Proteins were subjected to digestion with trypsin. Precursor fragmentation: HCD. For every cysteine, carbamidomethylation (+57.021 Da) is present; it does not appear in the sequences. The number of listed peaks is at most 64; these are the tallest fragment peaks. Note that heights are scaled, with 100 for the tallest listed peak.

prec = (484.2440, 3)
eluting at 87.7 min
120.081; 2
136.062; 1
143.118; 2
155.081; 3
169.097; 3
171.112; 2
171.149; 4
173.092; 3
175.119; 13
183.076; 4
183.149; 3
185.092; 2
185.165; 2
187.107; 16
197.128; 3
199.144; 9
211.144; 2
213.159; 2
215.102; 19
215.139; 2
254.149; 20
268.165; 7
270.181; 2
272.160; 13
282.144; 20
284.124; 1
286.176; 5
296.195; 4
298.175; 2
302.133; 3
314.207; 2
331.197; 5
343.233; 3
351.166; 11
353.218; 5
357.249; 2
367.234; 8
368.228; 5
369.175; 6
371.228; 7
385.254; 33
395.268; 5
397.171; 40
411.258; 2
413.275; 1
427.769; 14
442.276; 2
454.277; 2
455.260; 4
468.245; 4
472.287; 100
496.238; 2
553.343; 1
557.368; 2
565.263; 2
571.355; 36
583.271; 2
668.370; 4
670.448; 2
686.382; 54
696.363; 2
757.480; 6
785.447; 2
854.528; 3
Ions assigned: no assignments
Possible identities: unidentified